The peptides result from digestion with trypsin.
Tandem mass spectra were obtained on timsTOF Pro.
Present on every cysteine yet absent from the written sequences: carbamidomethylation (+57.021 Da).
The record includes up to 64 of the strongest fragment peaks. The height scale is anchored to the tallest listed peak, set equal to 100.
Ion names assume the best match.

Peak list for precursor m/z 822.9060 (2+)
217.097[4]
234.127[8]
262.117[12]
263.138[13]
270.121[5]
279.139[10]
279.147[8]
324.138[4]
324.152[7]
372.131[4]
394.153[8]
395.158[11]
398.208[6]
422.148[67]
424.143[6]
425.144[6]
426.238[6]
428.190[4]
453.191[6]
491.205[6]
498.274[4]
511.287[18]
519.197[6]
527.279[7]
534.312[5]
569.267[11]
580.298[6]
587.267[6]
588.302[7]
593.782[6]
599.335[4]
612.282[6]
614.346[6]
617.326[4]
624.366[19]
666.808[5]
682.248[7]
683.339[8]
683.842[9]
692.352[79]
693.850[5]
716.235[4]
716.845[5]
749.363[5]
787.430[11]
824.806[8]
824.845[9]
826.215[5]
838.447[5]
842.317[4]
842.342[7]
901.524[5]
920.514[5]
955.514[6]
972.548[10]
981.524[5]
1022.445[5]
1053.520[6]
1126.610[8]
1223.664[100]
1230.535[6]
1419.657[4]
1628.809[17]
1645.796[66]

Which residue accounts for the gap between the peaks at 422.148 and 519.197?
A gap of 97.049 fits proline (P), residue mass 97.053.

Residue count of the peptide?
Its length is 13 residues.

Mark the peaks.
234.127	a2
262.117	b2
324.152	internal PPE
372.131	internal NCP
394.153	a3
398.208	y3
422.148	b3
491.205	a4
511.287	y4
519.197	b4
624.366	y5
683.339	y11-H2O 2+
683.842	y11-H2O 2+ isotope
692.352	y11 2+
749.363	y12 2+
787.430	y6
1126.610	y9
1223.664	y10

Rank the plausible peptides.
FNCPPEIYLLELH
How sure: 99%